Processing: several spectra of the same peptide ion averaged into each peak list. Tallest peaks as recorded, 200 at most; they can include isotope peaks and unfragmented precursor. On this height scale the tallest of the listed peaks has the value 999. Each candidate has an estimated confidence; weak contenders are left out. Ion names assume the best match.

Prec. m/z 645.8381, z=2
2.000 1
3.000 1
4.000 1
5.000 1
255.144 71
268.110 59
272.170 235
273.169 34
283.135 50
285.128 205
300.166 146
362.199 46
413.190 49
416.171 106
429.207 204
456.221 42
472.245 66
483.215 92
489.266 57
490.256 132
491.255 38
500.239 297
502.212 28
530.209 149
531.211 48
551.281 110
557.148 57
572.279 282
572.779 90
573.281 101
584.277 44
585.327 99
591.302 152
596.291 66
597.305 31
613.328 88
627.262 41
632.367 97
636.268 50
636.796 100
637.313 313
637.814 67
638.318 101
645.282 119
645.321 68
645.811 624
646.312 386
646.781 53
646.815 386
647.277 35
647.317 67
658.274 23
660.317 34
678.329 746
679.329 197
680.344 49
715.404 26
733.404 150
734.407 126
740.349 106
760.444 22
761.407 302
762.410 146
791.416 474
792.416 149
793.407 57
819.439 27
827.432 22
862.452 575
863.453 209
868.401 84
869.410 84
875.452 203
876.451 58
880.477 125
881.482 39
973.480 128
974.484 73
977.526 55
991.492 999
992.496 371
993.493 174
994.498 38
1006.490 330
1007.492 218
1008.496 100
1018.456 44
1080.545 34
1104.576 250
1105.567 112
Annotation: a2 272.17; a2 isotope 273.17; b2 300.17; y4 362.20; b3 429.21; y6-H2O 472.25; y6 490.26; y6 isotope 491.26; b4 500.24; a5 585.33; y7 591.30; b5 613.33; prec-NH3++ 637.31; prec-NH3++ isotope 637.81; prec-NH3++ 2nd isotope 638.32; y8-H2O 660.32; y8 678.33; y8 isotope 679.33; y8 2nd isotope 680.34; y9 791.42; y9 isotope 792.42; y9 2nd isotope 793.41; y10 862.45; y10 isotope 863.45; y11-H2O 973.48; y11-H2O isotope 974.48; y11 991.49; y11 isotope 992.50; y11 2nd isotope 993.49; y11 3rd isotope 994.50; y12 1104.58; y12 isotope 1105.57
Sequences that fit:
  WLEAISTGAAGSK, probability 99%
Elemental formula: C57H91N15O19; Monoisotopic mass: 1289.6616 Da; Explained intensity: 52%; Cleavages seen: 8 of 12

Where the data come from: Sample source (organism): Zea mays. Ions fragmented via CID.